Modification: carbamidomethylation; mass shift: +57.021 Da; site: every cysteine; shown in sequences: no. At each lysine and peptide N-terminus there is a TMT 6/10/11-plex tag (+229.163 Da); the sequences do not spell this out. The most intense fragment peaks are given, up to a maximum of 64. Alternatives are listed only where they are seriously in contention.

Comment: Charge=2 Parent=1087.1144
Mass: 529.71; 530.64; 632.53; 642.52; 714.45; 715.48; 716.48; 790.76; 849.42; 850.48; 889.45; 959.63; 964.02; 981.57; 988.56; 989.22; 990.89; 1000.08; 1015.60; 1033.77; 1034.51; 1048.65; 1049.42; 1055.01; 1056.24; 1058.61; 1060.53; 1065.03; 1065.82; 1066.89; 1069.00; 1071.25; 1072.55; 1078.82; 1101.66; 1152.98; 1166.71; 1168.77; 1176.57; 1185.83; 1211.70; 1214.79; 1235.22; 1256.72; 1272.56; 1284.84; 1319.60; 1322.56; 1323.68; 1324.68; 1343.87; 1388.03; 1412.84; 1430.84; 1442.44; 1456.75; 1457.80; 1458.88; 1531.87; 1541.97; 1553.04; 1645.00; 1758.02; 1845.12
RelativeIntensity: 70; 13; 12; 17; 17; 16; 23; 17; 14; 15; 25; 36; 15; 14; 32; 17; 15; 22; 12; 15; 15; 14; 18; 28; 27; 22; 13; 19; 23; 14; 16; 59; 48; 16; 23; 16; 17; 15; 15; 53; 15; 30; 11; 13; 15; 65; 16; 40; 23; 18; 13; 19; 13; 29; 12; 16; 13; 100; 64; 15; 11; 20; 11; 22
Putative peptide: VSLITSELIVQEVETQR
Match confidence: 99%
Not ruled out: none close
Modified residues: only the fixed ones
Molecular formula: C92[13C]4H166N23[15N]O32
Explained intensity: 35%
Bond coverage: 11 of 16
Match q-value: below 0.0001
Organism: Rattus norvegicus
Order not fixed by the main ion series: Q11-E12, V13-R17
Assignments: 1284.84 b(10) | 1531.87 y(13) | 1185.83 b(9) | 1072.55 b(8) | 959.63 b(7) | 988.56 y(8) | 1214.79 y(10) | 1430.84 y(12) | 889.45 y(7) | 1101.66 y(9) | 1845.12 y(16) | 1645.00 y(14) | 642.52 b(4) | 1541.97 b(12) | 1343.87 y(11) | 1412.84 b(11) or y(12)-H2O | 632.53 y(5) | 1758.02 y(15)

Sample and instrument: Source organism: Rattus norvegicus. Sample conditions: strain: Han Wistar (RjHan:WI); time: 12 weeks on diet; diet: CDAA and CSAA animals mixed in one TMT plex. Proteins were digested with trypsin. Which instrument and fragmentation? Orbitrap Fusion Lumos and CID. Fragment masses are of low resolution, good to about 0.5 m/z.